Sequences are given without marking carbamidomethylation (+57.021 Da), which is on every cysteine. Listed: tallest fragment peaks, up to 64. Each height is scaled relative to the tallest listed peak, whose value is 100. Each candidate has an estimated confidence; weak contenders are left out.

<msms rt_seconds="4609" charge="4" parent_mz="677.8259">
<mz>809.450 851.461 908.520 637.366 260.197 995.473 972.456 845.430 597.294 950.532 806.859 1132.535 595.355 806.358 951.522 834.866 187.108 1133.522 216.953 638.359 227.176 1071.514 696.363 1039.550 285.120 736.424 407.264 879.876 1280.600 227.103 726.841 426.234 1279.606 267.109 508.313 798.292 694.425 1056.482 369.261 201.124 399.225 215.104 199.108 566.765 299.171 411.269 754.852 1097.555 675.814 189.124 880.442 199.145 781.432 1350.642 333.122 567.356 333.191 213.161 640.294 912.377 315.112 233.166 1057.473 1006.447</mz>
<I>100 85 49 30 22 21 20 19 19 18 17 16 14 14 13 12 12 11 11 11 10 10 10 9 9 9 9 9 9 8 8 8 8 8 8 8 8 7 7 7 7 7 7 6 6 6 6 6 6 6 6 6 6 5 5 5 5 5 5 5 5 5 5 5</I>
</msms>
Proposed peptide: no reliable match
Observed mass: 2707.274 Da

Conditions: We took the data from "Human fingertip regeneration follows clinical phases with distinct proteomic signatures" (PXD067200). The sample was prepared from Homo sapiens. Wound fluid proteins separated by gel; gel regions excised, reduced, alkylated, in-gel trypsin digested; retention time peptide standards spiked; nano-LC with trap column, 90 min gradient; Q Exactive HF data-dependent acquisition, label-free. Conditions of this sample: material: wound fluid; clinical group: fingertip amputation wound; treatment: silicone finger cap. Cleavage enzyme: trypsin. The instrument in this experiment was Q Exactive HF.